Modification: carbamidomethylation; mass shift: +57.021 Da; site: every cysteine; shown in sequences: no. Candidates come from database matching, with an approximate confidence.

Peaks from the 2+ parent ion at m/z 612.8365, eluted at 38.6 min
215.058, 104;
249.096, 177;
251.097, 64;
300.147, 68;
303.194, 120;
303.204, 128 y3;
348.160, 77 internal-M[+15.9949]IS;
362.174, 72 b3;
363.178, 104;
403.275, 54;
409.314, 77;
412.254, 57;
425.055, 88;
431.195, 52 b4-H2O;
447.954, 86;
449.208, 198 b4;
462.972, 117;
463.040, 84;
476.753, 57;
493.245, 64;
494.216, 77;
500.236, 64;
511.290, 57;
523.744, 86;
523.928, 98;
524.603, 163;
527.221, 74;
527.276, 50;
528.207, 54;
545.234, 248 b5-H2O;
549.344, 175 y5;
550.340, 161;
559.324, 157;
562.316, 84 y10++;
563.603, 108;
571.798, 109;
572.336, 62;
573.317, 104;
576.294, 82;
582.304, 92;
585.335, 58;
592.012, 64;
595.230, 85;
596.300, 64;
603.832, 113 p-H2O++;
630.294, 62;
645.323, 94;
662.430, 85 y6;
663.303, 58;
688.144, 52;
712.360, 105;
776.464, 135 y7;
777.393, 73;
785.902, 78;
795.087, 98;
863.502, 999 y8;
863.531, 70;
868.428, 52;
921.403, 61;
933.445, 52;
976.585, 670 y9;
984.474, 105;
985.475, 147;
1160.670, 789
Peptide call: TM[+15.9949]ISNIFVGVK
Estimated confidence: 99%
Elemental formula: C55H93N13O16S | Precursor mass error: +0.0 ppm | Matched intensity: 37% | Bond coverage: 7 of 10 | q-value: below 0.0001 | Protein match: Large ribosomal subunit protein uL6 (rplF, Q57CS3) | Location: 70-80 | Order not shown by the fragments: F7-V8, G9-K11

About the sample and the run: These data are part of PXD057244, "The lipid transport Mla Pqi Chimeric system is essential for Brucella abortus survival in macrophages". The sample comes from Brucella abortus. The study characterises Mpc, a lipid transport complex with homology to the Mla and Pqi systems, in Brucella abortus, looking at its roles in envelope stress tolerance, macrophage survival and outer membrane vesicle lipid composition. This proteomics dataset is a Strep-tag pull-down of MpcA from a strain carrying chromosomal MpcA-StrepTag, used to identify its interaction partners. Sample conditions: material: cell lysate; extract: Strep-tag affinity pull-down of MpcA (MagStrep XT beads). Proteins were proteolysed with trypsin. Analysis was carried out on timsTOF Pro.